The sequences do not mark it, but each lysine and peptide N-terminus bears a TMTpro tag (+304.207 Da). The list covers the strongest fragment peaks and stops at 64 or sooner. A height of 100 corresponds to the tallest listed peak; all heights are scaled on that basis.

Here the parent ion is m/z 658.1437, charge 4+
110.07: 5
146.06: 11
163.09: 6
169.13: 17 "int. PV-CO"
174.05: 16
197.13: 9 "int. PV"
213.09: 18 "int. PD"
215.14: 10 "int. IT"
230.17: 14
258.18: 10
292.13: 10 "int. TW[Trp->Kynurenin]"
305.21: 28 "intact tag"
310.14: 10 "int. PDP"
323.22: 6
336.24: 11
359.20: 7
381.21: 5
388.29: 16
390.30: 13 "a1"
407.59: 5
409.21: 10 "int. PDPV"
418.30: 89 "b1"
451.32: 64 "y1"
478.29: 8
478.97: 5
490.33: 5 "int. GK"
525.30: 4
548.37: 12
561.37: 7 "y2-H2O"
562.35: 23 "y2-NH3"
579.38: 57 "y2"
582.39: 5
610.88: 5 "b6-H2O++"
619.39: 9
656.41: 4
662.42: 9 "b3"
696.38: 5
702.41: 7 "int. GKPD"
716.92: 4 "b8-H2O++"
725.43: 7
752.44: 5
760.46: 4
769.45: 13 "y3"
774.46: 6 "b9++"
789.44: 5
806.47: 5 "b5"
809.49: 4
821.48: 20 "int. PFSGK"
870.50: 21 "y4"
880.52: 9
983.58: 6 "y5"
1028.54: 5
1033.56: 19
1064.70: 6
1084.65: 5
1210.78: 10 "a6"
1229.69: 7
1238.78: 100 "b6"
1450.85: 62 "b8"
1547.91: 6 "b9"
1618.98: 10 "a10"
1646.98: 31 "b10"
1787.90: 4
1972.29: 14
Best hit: IPFSGKPDPVITW[Trp->Kynurenin]QK
Confidence: probable, 90%
PTMs: oxidation to kynurenine on W13; Elemental formula: C105[13C]21H200N22[15N]6O31; Monoisotopic mass: 2628.5461 Da; Explained intensity: 73%; Bond coverage: 11 of 14; Source protein: Titin (Ttn, A2ASS6); Position in protein: 32838-32852; Order not shown by the fragments: P2-F3, S4-G5, P7-D8

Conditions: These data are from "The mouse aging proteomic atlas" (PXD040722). The sample comes from Mus musculus. The sample: strain: C57BL/6J; genotype: wild type; mixed in run: ages 6, 15, 24 and 30 months. Proteolysis: trypsin. The measurements were made on Orbitrap Fusion Lumos.